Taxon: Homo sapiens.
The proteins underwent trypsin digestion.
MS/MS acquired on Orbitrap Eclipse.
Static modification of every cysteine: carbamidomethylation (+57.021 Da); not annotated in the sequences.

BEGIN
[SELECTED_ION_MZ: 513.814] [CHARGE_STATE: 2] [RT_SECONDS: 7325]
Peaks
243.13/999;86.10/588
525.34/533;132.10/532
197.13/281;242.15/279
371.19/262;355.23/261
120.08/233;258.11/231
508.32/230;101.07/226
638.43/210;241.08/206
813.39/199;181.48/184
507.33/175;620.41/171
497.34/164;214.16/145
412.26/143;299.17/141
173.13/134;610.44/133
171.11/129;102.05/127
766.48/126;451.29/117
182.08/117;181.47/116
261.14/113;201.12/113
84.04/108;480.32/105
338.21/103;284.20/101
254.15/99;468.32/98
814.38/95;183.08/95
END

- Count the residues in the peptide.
  Peptide length = 9 residues.

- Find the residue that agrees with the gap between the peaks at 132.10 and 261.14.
  Subtraction gives 129.04, which matches the residue mass of glutamate (E) (129.04).

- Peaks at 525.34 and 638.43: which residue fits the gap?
  The gap equals 113.09 and corresponds to leucine or isoleucine (L/I), which has a residue mass of 113.08.

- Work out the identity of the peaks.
  132.10: y1, 261.14: y2, 242.15: b2, 355.23: b3, 468.32: b4, 525.34: b5, 638.43: b6, 766.48: b7, 243.13: y2-18, 371.19: y3-18, 338.21: b3-17, 451.29: b4-17, 507.33: b5-18, 508.32: b5-17, 620.41: b6-18, 101.07: a1, 214.16: a2, 497.34: a5, 171.11: LG internal, 258.11: QE internal, 284.20: LLG internal, 299.17: GIQ internal, 412.26: LGIQ internal, 84.04: Imm-E-18, 86.10: Imm-L/I, 102.05: Imm-E

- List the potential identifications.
  1. QILLGIQEL | 99%

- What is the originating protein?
  SUMO-conjugating enzyme UBC9 (UBE2I, P63279), residues 111 to 119.